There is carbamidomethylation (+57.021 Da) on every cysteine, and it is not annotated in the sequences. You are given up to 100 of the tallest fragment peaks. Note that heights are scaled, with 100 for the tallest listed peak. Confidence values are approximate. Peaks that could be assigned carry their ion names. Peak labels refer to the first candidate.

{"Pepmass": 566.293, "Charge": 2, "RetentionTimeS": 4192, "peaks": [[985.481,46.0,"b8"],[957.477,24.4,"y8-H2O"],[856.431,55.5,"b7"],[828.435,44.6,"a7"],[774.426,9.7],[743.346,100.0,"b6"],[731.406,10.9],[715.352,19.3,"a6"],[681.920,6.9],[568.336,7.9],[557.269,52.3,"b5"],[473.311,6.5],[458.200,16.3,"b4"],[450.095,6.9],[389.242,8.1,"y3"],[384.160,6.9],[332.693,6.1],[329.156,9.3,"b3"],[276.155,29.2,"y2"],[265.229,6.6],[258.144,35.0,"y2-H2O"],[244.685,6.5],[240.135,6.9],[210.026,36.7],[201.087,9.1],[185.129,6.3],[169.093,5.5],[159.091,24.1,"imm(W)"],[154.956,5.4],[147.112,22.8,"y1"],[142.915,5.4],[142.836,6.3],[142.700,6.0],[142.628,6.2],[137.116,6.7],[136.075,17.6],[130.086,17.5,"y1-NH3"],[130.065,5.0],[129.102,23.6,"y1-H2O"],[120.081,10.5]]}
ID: RGDEVWIEK [near certain]
Modified residues: none
Calculated monoisotopic mass: 1130.5720 Da
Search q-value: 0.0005
Stretches of unproven order: R1-D3

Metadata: Digested with trypsin. Setup: Orbitrap Fusion, HCD.